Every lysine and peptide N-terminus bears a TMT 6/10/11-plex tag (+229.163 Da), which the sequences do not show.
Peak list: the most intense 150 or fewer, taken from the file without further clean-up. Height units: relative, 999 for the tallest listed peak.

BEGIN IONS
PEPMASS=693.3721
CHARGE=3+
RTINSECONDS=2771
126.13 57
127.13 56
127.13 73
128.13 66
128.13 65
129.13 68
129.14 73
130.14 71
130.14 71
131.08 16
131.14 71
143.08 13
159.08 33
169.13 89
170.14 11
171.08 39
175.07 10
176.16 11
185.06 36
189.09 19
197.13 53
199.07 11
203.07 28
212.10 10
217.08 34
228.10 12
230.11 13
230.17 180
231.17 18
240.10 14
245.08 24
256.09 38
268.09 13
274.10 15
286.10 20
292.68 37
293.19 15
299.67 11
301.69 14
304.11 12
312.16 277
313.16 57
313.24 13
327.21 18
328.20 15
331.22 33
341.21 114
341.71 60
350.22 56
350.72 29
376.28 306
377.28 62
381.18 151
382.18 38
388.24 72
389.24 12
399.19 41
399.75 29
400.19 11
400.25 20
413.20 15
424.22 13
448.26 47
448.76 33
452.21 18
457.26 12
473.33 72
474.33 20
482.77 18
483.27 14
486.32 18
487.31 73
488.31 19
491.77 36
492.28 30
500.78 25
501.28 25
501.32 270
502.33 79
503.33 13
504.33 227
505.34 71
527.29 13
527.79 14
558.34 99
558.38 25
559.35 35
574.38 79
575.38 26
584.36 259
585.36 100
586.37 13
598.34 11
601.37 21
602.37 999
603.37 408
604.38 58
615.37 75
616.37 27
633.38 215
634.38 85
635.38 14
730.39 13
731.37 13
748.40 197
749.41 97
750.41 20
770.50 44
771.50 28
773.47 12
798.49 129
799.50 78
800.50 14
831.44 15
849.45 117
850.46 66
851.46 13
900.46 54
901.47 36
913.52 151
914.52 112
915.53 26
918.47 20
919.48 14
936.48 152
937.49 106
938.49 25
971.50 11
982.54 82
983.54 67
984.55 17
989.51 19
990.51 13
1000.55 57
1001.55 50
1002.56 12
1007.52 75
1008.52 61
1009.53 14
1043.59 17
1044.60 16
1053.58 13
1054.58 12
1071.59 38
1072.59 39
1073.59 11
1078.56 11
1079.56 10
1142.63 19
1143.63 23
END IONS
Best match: TGLTPVDSAASTDEQK (0.99)
Modifications: only the fixed ones
Formula: C82[13C]8H150N20[15N]2O33
Mass error: -0.0 ppm
Backbone bonds with an ion: 14 of 15
Source protein: GH11341p (Rpn5, Q9V3Z4)
Residues: 257-272
Observed mass: 2077.094 Da
Residues the ladder does not order: P5-V6
Annotation:
ion	m/z
b4	602.37
b4 isotope	603.37
y1	376.28
internal PVD	312.16
b3	501.32
b4-H2O	584.36
y2	504.33
y3	633.38
y4	748.40
tag ion	230.17
y6	936.48
b7	913.52
b6	798.49
y5	849.45
b7 isotope	914.52
y6 isotope	937.49
b4-H2O isotope	585.36
y4 isotope	749.41
internal PV-CO	169.13
y3 isotope	634.38
b8-H2O	982.54
a4	574.38
b3 isotope	502.33
b6 isotope	799.50
y7	1007.52
y3-H2O	615.37
y2-NH3	487.31
reporter ion	127.13
reporter ion	129.14
b2	388.24
a3	473.33
reporter ion	130.14
y2 isotope	505.34
reporter ion	130.14
reporter ion	131.14
reporter ion	129.13
b8-H2O isotope	983.54
y5 isotope	850.46
reporter ion	128.13
reporter ion	128.13
y1 isotope	377.28
y7 isotope	1008.52
b4 2nd isotope	604.38
reporter ion	126.13
b8	1000.55
internal PVD isotope	313.16
reporter ion	127.13
internal PV	197.13
b8 isotope	1001.55
a6	770.50
internal PVDS	399.19
internal ST-H2O	171.08
b9 isotope	1072.59
b9	1071.59
internal DSA-H2O	256.09
internal DS-H2O	185.06
internal TD	217.08
b1	331.22
internal SA	159.08
a6 isotope	771.50
internal DS	203.07
y3-H2O isotope	616.37
a4 isotope	575.38
b7 2nd isotope	915.53
y6 2nd isotope	938.49
internal DE	245.08
b10 isotope	1143.63
y6-H2O	918.47
a3 isotope	474.33
internal STD-H2O	286.10
y4 2nd isotope	750.41
y7-H2O	989.51
y2-NH3 isotope	488.31
b10	1142.63
internal ST	189.09
tag ion isotope	231.17
y2-H2O	486.32
b8-H2O 2nd isotope	984.55
a9	1043.59
a9 isotope	1044.60
internal SA-CO	131.08
y5-H2O	831.44
internal TPVD	413.20
internal DSA	274.10
b6 2nd isotope	800.50
y6-H2O isotope	919.48
y7 2nd isotope	1009.53
y3 2nd isotope	635.38
internal SAA	230.11
y4-H2O	730.39
b9-H2O	1053.58
b4-H2O 2nd isotope	586.37
b3 2nd isotope	503.33
y7-H2O isotope	990.51
internal AA	143.08
y4-NH3	731.37
y5 2nd isotope	851.46
b9-H2O isotope	1054.58
internal STD	304.11
b2 isotope	389.24
b8 2nd isotope	1002.56
internal TD-H2O	199.07
b9 2nd isotope	1073.59
internal PVDS isotope	400.19
y8	1078.56
internal PV-CO isotope	170.14
internal SAA-H2O	212.10
internal DS-CO	175.07
y8 isotope	1079.56

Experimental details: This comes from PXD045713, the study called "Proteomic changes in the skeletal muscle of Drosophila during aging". The sample material stems from Drosophila melanogaster. Experimental condition: run type: fraction series; strain: w1118; material: thorax (skeletal muscle), male; mixed conditions: age 1 week and 8 weeks; fraction: 10. The digesting enzyme was trypsin. Instrument: Orbitrap Fusion; fragmentation: HCD.